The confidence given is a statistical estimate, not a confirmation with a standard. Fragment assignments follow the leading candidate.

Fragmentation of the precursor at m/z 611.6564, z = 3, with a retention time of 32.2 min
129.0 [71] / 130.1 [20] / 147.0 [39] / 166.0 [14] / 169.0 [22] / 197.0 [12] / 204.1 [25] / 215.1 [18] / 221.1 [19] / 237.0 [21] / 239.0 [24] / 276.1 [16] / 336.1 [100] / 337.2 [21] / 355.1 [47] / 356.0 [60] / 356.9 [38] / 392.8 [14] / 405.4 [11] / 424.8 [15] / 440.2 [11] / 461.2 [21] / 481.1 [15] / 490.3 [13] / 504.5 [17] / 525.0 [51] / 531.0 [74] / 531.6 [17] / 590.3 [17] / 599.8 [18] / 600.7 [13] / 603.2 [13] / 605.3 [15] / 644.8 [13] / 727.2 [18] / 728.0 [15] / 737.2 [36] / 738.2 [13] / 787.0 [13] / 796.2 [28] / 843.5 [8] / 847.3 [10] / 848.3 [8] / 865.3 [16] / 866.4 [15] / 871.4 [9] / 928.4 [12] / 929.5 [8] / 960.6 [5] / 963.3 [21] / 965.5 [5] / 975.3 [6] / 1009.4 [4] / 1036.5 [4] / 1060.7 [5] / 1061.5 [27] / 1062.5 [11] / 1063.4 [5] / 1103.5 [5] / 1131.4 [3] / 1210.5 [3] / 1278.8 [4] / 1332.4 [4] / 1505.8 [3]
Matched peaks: y1-18 at 129.0, y1 at 147.0, y2 at 204.1, a2 at 215.1, y5 at 461.2, b4 at 481.1, y14(3+) or y10(2+) at 531.0, y6 at 590.3, y13(2+) at 727.2, y7 at 737.2, y7 isotope at 738.2, y14-18(2+) at 787.0, y14(2+) at 796.2, y8-18 at 847.3, y8 at 865.3, y10 at 1061.5, y10 isotope at 1062.5
Top candidate: LEHTYKPVQFEGSLGK, probability 99%
Chemical formula: C84H129N21O25 | Precursor error: +0.3 ppm | Backbone bonds with an ion: 10 of 15 | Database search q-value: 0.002 | Measured neutral mass: 1831.947 Da | Residues the ladder does not order: L1-E2, Y5-K6, P7-V8, G12-L14

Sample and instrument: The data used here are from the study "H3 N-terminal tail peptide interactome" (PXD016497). Organism of origin: Xenopus laevis. Experimental condition: material: egg extract; extract: biotinylated H3.3 N-terminal tail peptide pull-down, streptavidin beads. Peptides were generated by digestion with trypsin. Mass spectrometer: Orbitrap Fusion. Fragmentation method: HCD. Fragment tolerance: 0.5 m/z.